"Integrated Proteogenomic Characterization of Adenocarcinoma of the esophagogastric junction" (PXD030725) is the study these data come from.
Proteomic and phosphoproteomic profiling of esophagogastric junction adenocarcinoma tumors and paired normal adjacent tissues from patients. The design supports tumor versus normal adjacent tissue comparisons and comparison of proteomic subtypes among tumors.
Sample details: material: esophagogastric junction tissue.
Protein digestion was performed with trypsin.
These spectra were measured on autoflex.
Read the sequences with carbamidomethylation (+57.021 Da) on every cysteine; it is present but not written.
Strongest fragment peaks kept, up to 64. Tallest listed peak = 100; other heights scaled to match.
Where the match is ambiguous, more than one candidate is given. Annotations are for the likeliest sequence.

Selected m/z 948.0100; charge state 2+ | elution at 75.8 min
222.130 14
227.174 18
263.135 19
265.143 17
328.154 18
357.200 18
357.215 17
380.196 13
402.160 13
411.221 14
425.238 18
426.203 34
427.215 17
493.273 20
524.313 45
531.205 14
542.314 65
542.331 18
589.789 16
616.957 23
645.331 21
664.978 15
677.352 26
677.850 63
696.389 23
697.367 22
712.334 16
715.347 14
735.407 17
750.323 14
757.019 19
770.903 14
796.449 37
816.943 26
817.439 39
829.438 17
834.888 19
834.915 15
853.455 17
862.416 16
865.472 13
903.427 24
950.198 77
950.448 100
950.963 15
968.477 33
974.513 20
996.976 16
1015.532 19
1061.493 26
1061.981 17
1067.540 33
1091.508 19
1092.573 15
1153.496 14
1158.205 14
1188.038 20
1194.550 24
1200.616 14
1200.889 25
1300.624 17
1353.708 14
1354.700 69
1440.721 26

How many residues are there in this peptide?
17 residues long.

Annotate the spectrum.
{"y2 +PF": 263.135, "y3 +Y": 426.203, "y8": 974.513, "y12": 1353.708, "y12^2+": 677.352, "y13 +S": 1440.721, "y15^2+ +EV": 834.915, "b2 +LL": 227.174, "b5 +EVS": 542.314, "b7 +PG": 696.389, "b14^2+": 735.407, "b15^2+ +Y": 816.943, "b16^2+ +P": 865.472, "b5-18": 524.313, "int. PGPQL": 493.273, "b15^2+ 13C": 817.439}

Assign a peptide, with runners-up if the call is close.
LLEVSPGPQLAQHVYPF
Posterior probability: 0.98

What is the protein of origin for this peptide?
Protein PML (PML, P29590), residues 756 to 772.